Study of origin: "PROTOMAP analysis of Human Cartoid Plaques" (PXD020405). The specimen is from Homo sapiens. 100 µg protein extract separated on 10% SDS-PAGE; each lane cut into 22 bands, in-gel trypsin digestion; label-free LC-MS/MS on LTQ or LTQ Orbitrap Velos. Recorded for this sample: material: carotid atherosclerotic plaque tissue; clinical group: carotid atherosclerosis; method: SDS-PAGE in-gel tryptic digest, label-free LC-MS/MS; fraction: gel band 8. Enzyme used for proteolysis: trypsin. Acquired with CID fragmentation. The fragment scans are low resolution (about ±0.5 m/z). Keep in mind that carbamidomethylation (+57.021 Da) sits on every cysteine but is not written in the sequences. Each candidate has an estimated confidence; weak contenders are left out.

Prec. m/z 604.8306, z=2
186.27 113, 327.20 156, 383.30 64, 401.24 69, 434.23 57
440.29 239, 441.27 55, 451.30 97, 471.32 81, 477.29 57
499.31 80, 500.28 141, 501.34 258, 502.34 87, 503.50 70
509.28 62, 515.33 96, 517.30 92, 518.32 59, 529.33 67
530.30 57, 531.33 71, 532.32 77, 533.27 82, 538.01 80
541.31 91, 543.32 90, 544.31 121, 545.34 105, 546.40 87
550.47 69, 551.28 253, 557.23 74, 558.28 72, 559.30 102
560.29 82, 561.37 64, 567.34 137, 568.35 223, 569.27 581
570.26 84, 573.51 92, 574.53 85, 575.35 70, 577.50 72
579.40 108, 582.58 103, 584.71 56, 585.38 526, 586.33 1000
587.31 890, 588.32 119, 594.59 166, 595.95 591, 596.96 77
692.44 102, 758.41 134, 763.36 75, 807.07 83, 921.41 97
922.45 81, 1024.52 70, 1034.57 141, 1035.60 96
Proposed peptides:
  [Formyl]-RFNALQYLR [0.25]
  another sequence or form [0.75]
Ions assigned: 434.23 = y3-NH3, 451.30 = y3, 499.31 = b4-H2O, 500.28 = b4-NH3, 517.30 = b4, 579.40 = y4, 595.95 = prec-H2O++, 692.44 = y5, 758.41 = b6, 763.36 = y6, 921.41 = b7, 1024.52 = y8, 1034.57 = b8, 1035.60 = b8 isotope